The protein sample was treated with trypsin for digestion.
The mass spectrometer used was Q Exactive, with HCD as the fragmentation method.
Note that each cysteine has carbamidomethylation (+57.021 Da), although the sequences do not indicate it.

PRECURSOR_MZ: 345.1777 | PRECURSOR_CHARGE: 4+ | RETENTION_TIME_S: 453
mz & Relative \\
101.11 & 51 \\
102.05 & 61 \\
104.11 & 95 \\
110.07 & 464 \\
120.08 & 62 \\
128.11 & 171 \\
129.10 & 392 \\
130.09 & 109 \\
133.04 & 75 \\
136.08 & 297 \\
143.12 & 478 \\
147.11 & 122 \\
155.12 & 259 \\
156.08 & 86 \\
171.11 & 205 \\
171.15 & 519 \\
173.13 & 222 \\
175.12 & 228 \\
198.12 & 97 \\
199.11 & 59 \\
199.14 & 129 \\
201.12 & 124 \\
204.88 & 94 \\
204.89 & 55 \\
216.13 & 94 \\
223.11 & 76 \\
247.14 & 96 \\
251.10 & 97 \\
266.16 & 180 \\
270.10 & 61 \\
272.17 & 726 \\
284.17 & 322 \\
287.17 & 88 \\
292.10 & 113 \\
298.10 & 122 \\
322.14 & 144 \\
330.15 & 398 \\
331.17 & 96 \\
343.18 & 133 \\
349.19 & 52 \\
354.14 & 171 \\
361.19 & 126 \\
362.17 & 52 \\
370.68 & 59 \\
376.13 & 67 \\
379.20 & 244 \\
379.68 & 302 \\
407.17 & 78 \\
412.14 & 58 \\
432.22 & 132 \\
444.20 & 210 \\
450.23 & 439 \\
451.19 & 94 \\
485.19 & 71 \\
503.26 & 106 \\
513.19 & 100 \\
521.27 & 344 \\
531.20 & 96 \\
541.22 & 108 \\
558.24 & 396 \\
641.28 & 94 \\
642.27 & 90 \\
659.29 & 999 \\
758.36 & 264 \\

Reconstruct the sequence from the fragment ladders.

Neutral precursor mass: 1376.682 Da, from m/z 345.1777 at charge 4+.

Start at 19.018 (water plus a proton) and follow the y series from the C-terminus:
y1 147.11: +128.09 = K
y2 284.17: +137.06 = H
y3 444.20: +160.03 = C(+57.02)
y4 558.24: +114.04 = N
y5 659.29: +101.05 = T
y6 758.36: +99.07 = V
End of the y ladder to MH+: 619.33 = an unassigned stretch

Reading the b ions from the N-terminus, with a proton (1.007) as the start:
b2 216.13: +215.12 = possibly K + S
b3 379.20: +163.07 = Y
b4 450.23: +71.03 = A
b5 521.27: +71.04 = A

Between the cleavages of b 521.27 and y 758.36, by the precursor mass: 99.07 = V

Result: <gap 215.12>YAAVVTNCHK, incomplete where a mass is shown.

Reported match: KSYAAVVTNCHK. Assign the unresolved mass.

215.12 = KS (calculated 215.127)
The whole peptide comes to 1376.687 Da, against 1376.682 measured.

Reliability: almost certain
What each peak is: 147.11 is y1 | 284.17 is y2 | 444.20 is y3 | 558.24 is y4 | 659.29 is y5 | 330.15 is y5^2+ | 758.36 is y6 | 379.68 is y6^2+ | 216.13 is b2 | 379.20 is b3 | 450.23 is b4 | 521.27 is b5 | 129.10 is y1-18 | 130.09 is y1-17 | 266.16 is y2-18 | 541.22 is y4-17 | 641.28 is y5-18 | 642.27 is y5-17 | 370.68 is y6-18^2+ | 198.12 is b2-18 | 199.11 is b2-17 | 361.19 is b3-18 | 362.17 is b3-17 | 432.22 is b4-18 | 503.26 is b5-18 | 101.11 is a1 | 143.12 is internal AV-28 | 171.11 is internal AV | 171.15 is internal VV-28 | 173.13 is internal VT-28 | 199.14 is internal VV | 201.12 is internal VT | 223.11 is internal SY-28 | 251.10 is internal SY | 270.10 is internal CH-28 | 298.10 is internal CH | 322.14 is internal SYA | 376.13 is internal TNC | 412.14 is internal NCH | 513.19 is internal TNCH | 110.07 is imm. H | 133.04 is imm. C(cam) | 136.08 is imm. Y